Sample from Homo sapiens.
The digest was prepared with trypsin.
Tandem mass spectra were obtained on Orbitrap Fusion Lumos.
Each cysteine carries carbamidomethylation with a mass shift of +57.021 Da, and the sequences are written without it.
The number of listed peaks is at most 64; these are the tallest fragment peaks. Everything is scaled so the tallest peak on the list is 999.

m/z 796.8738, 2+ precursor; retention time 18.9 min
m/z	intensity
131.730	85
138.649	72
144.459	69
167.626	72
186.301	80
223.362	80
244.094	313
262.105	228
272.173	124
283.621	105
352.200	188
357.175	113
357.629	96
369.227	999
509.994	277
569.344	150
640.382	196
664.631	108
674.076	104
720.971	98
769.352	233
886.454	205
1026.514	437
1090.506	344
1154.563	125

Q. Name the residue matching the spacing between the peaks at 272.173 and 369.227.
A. Measured gap 97.054 versus residue mass 97.053: a match to proline (P).

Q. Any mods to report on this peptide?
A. Yes. Modification list: oxidation on M7.

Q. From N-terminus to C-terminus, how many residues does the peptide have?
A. The peptide is 15 residues long.

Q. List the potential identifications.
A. {"SSSLQGM(+15.99)DMASLPPR": "98%"}

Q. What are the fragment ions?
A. 244.094 -> b3-H2O+ | 262.105 -> b3+ | 272.173 -> y2+ | 352.200 -> y3-NH3+ | 357.175 -> b4-H2O+ | 369.227 -> y3+ | 569.344 -> y5+ | 640.382 -> y6+ | 886.454 -> y8+ | 1026.514 -> y10-CH4SO+ | 1090.506 -> y10+ | 1154.563 -> y11-CH4SO+

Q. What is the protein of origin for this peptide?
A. pre-mRNA 3' end processing protein WDR33 (WDR33, Q9C0J8), residues 1217 to 1231.

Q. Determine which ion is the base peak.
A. The ion observed at m/z 369.227 is y3+. It represents the last 3 residues (PPR), charge 1+.